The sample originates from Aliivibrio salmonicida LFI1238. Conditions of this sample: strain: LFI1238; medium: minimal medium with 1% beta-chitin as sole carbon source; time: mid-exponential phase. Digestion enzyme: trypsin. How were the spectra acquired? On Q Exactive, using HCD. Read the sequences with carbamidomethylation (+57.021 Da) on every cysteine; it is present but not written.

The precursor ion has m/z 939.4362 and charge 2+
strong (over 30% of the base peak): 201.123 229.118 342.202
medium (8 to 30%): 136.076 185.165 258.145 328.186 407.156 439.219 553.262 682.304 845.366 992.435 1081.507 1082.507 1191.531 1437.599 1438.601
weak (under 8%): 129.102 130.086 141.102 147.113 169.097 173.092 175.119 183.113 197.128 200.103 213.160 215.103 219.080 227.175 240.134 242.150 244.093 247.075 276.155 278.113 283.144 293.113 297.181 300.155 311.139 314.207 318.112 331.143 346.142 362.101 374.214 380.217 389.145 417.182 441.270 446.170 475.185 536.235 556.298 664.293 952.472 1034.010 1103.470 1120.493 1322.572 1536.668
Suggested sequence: DLIVDMAQFYENYEK
Match probability: 99%
Modified residues: none
Chemical formula: C85H124N18O28S
Precursor mass error: +1.3 ppm
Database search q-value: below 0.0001
Measured neutral mass: 1876.858 Da
Identified fragments:
129.102 → y1-H2O
130.086 → y1-NH3
136.076 → imm. Y
147.113 → y1
185.165 → internal IV-CO
200.103 → internal AQ
201.123 → a2
213.160 → internal IV
215.103 → internal VD
219.080 → internal DM-CO
227.175 → internal LI
229.118 → b2
244.093 → internal EN
247.075 → internal DM
258.145 → y2-H2O
276.155 → y2
278.113 → internal NY
283.144 → internal FY-CO
293.113 → internal YE
311.139 → internal FY
314.207 → a3
318.112 → internal DMA
328.186 → internal IVD
331.143 → internal MAQ
342.202 → b3
346.142 → internal VDM
389.145 → internal YEN-H2O
407.156 → internal YEN
417.182 → internal VDMA
439.219 → y3
441.270 → b4
446.170 → internal DMAQ
536.235 → y4-NH3
553.262 → y4
556.298 → b5
664.293 → y5-H2O
682.304 → y5
845.366 → y6
992.435 → y7
1103.470 → y8-NH3
1120.493 → y8
1191.531 → y9
1322.572 → y10
1437.599 → y11
1438.601 → y11 isotope
1536.668 → y12